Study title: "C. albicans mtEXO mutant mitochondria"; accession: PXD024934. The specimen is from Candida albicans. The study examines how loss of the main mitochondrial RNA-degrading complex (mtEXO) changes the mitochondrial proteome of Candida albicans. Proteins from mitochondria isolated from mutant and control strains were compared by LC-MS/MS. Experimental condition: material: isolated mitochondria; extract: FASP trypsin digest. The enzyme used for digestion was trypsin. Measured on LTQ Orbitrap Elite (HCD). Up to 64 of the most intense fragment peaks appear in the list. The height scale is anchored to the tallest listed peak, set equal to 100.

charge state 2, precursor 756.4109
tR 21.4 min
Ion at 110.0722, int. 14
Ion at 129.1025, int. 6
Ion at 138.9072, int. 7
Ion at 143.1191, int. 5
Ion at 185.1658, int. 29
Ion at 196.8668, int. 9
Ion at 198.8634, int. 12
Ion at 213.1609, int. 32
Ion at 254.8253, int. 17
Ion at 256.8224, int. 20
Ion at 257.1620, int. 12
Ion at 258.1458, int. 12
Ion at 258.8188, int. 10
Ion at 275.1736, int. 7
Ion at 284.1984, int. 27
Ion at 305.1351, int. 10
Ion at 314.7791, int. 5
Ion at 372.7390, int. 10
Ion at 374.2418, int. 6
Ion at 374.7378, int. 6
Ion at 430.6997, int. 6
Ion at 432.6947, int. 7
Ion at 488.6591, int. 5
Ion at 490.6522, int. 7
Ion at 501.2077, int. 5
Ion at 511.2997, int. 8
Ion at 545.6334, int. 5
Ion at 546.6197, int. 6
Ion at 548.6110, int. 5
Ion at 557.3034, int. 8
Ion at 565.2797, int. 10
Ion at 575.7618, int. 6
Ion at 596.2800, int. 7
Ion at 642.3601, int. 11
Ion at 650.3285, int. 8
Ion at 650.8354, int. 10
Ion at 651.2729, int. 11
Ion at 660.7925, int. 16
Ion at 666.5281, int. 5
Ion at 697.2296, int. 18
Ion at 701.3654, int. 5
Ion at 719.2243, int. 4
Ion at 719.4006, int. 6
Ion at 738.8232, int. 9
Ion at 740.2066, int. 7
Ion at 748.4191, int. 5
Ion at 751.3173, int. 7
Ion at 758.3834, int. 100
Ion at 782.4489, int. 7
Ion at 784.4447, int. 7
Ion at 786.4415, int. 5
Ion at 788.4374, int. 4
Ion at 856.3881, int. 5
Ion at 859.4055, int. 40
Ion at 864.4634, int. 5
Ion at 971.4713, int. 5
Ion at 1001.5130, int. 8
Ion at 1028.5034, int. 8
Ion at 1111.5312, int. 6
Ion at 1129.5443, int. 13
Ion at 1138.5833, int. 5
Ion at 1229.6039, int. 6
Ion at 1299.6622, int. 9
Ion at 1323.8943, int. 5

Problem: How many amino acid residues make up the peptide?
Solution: 14 residues long.

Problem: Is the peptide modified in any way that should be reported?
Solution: Modifications to report: none.

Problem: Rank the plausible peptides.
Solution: IVAVTGHDAHHVQK
ID confidence: confident, 99%
Other possibilities: nothing close

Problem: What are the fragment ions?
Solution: 110.0722 imm. H, 129.1025 y1-18, 185.1658 a2, 213.1609 b2, 257.1620 y2-18, 258.1458 y2-17, 275.1736 y2, 284.1984 b3, 374.2418 y3, 511.2997 y4, 565.2797 y10^2+, 650.3285 y12^2+, 650.8354 y12^2+ 13C, 719.4006 y6, 864.4634 b9, 971.4713 y8, 1001.5130 b10, 1028.5034 y9, 1111.5312 y10-18, 1129.5443 y10, 1138.5833 b11, 1299.6622 y12

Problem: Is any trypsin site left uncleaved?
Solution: Missed sites: 0.

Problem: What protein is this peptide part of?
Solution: Alanine--tRNA ligase (ALA1, Q5A8K2), residues 764 to 777.

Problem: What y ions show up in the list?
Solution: y2, y3, y4, y6, y8, y9, y10 and y12.

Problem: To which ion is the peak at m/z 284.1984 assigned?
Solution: For m/z 284.1984, the assignment is b3: the first 3 residues (IVA), charge 1+.